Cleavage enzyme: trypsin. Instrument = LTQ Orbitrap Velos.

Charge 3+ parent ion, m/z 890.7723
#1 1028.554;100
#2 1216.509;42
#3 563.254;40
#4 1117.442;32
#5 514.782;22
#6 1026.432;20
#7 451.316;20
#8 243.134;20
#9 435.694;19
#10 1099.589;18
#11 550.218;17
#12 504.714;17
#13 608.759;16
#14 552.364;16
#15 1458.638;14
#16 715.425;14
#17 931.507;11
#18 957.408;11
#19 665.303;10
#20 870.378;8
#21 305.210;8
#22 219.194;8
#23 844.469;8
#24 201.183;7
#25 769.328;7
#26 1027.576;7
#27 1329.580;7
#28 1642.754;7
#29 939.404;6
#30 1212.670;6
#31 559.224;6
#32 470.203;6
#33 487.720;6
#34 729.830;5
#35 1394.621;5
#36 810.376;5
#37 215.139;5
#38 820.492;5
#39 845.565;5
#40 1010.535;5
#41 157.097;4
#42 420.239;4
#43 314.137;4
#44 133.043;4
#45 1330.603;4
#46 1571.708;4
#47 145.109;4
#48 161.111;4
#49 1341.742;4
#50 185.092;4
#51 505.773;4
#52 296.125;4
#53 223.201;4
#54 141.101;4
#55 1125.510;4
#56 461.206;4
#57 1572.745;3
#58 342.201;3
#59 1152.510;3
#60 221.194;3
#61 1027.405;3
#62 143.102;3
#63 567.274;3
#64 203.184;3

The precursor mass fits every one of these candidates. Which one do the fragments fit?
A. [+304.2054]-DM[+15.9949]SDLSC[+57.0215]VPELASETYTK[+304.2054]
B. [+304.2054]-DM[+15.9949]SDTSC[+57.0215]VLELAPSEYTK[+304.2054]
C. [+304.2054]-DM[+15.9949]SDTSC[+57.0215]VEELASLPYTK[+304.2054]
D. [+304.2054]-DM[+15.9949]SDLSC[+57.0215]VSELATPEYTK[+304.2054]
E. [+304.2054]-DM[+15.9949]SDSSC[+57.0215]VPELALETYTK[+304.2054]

Which one? B, [+304.2054]-DM[+15.9949]SDTSC[+57.0215]VLELAPSEYTK[+304.2054]. b and y ion matches: 6 for A, 20 for B, 10 for C, 7 for D and 6 for E.

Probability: 0.99
Annotated peaks:
imm. C(cam) 133.043
internal-PS-CO 157.097
internal-PS 185.092
internal-LE-CO 215.139
internal-LE 243.134
tag ion 305.210
internal-VLE 342.201
b(1) 420.239
y(1) 451.316
y(6)-H2O^2 505.773
y(6)^2 514.782
y(2) 552.364
b(2) 567.274
y(3) 715.425
b(4) 769.328
y(4) 844.469
b(5) 870.378
y(5) 931.507
b(6)-H2O 939.404
b(6) 957.408
y(6)-H2O 1010.535
y(6) 1028.554
y(7) 1099.589
b(7) 1117.442
b(8)-CH4SO 1152.510
y(8) 1212.670
b(8) 1216.509
b(9) 1329.580
b(10) 1458.638
b(11) 1571.708
b(12) 1642.754